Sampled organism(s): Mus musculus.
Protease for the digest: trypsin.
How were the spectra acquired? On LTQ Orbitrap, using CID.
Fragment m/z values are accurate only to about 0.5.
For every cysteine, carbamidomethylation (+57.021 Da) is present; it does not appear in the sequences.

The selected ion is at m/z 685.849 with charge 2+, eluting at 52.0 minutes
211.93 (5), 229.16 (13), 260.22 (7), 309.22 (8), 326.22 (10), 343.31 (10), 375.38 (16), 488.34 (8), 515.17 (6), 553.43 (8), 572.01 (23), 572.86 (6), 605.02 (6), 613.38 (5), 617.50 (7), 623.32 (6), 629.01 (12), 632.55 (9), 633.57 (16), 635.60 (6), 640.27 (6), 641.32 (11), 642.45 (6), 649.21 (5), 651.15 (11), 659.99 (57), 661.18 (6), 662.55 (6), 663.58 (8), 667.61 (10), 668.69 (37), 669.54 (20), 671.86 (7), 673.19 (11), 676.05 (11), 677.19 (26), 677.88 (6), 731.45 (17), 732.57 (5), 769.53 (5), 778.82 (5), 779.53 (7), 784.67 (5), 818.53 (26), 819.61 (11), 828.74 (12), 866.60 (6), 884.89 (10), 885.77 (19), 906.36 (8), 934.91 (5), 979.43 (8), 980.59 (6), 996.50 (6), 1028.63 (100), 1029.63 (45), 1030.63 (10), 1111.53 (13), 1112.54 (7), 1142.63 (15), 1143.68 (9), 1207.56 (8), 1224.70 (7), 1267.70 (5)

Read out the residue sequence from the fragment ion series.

Charge 2+ and m/z 685.849 put the neutral mass of the precursor at 1369.683 Da.

Beginning at water plus a proton (19.018), read the y ions from the C-terminus:
y2 260.22: +241.20 = possibly K/Q + L/I
y3 375.38: +115.16 = D
y4 488.34: +112.96 = L/I
y5 617.50: +129.16 = E
y6 731.45: +113.95 = N
y7 818.53: +87.08 = S
y9 1028.63: +210.10 = possibly L/I + P
y10 1142.63: +114.00 = N
Remaining mass between the last y ion and MH+: 228.06 = possibly D + L/I, or E + V, or M + P, or N + N

The b ions, taken from the N-terminus, build up from a proton (1.007):
b2 229.16: +228.15 = possibly D + L/I, or E + V, or M + P, or N + N
b3 343.31: +114.15 = N
b5 553.43: +210.12 = possibly L/I + P
b6 640.27: +86.84 = S
b ion 996.50: +356.23 = unidentified residues
b ion 1111.53: +115.03 = D
b ion 1224.70: +113.17 = L/I
Last b -> MH+ - H2O (whole peptide): 127.98 = K/Q

The steps fix <gap 228.15>N<gap 210.12>SNELDL(K/Q), where a mass stands for residues that they leave open. Each L may be isoleucine.

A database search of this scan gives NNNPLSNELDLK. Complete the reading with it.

228.15: NN, 228.086 by calculation
210.12: PL, 210.137 by calculation
Total: 1369.684 Da calculated, 1369.683 Da from the precursor.

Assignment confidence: 99%
Peak annotations: 260.22: y(2) +LK; 375.38: y(3) +D; 488.34: y(4) +L; 617.50: y(5) +E; 731.45: y(6) +N; 818.53: y(7) +S; 1028.63: y(9) +PL; 1142.63: y(10) +N; 572.01: y(10)^2; 629.01: y(11)^2 +N; 229.16: b(2) +NN; 343.31: b(3) +N; 553.43: b(5) +PL; 640.27: b(6) +S; 996.50: b(9) +NEL; 1111.53: b(10) +D; 1224.70: b(11) +L; 326.22: b(3)-NH3; 623.32: b(6)-NH3; 979.43: b(9)-NH3; 1207.56: b(11)-NH3; 677.19: prec-H2O^2; 732.57: y(6) isotope; 819.61: y(7) isotope; 980.59: b(9)-NH3 isotope; 1029.63: y(9) isotope; 1112.54: b(10) isotope; 1143.68: y(10) isotope